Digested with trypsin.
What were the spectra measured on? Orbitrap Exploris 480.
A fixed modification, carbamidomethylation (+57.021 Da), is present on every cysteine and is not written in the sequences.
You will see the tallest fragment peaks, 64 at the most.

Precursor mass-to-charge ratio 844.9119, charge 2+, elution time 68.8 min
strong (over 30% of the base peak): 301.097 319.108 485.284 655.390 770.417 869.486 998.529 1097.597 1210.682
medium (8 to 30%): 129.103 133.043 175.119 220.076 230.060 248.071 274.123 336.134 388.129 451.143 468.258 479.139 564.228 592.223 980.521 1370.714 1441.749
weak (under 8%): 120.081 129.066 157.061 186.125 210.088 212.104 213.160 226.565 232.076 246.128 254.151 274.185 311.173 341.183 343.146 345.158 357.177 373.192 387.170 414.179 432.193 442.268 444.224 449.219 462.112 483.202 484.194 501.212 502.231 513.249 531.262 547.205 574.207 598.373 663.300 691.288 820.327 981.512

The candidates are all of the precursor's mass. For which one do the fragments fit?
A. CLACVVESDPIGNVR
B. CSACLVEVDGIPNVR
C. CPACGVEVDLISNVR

B, that is, CSACLVEVDGIPNVR.

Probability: 99%
Marked peaks: 133.043 is a1 | 175.119 is y1 | 212.104 is internal PN | 213.160 is internal LV | 220.076 is a2 | 230.060 is b2-H2O | 232.076 is internal AC | 246.128 is internal CL-CO | 248.071 is b2 | 274.123 is internal CL | 274.185 is y2 | 301.097 is b3-H2O | 311.173 is internal PNV | 319.108 is b3 | 345.158 is internal ACL | 373.192 is internal CLV | 432.193 is internal SACL | 451.143 is a4 | 468.258 is y4-NH3 | 479.139 is b4 | 485.284 is y4 | 502.231 is internal CLVE | 564.228 is a5 | 574.207 is b5-H2O | 592.223 is b5 | 598.373 is y5 | 655.390 is y6 | 663.300 is a6 | 691.288 is b6 | 770.417 is y7 | 820.327 is b7 | 869.486 is y8 | 980.521 is y9-H2O | 998.529 is y9 | 1097.597 is y10 | 1210.682 is y11 | 1370.714 is y12 | 1441.749 is y13